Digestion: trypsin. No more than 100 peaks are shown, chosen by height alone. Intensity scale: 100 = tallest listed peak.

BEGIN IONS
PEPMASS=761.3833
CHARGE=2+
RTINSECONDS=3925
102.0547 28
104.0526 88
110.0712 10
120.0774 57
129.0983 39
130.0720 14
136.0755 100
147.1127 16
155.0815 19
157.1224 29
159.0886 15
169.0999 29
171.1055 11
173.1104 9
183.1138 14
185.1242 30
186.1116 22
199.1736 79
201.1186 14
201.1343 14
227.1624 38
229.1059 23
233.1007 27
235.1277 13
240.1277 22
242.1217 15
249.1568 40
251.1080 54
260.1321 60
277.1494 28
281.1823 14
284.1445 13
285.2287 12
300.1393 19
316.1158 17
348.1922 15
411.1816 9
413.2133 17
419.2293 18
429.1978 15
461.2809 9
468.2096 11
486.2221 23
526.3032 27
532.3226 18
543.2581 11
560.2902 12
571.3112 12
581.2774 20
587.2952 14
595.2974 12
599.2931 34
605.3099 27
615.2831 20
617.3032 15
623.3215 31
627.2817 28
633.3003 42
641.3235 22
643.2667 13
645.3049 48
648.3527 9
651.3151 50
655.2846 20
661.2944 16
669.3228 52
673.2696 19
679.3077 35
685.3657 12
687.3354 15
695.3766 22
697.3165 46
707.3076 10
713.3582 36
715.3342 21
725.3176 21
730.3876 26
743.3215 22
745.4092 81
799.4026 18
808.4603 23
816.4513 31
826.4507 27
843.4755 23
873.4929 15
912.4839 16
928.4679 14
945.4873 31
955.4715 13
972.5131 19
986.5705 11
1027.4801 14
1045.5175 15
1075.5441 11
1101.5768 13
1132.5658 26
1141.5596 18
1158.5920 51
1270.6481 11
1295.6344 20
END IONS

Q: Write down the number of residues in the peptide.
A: Number of residues: 14.

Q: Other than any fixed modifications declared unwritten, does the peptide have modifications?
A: The answer is no.

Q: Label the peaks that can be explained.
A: y2 (251.1080), y6 (679.3077), b5 (526.3032), b7 (730.3876), b8 (843.4755), b9 (972.5131), b10 (1101.5768), b11 (1158.5920), y1-18 (102.0547), y2-18 (233.1007), y6-18 (661.2944), b7-17 (713.3582), b8-17 (826.4507), b9-17 (955.4715), b11-17 (1141.5596), imm M (104.0526)

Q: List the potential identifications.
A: IINNAFGIEEGLMT
Posterior probability: 99%

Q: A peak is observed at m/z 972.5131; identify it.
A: The peak at m/z 972.5131 is b9: the first 9 residues (IINNAFGIE), charge 1+.

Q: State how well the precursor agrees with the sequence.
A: m/z calculated: 761.3845. Resulting error: -1.6 ppm.

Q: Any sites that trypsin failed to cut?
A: It has none.

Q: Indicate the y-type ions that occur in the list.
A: y2 and y6.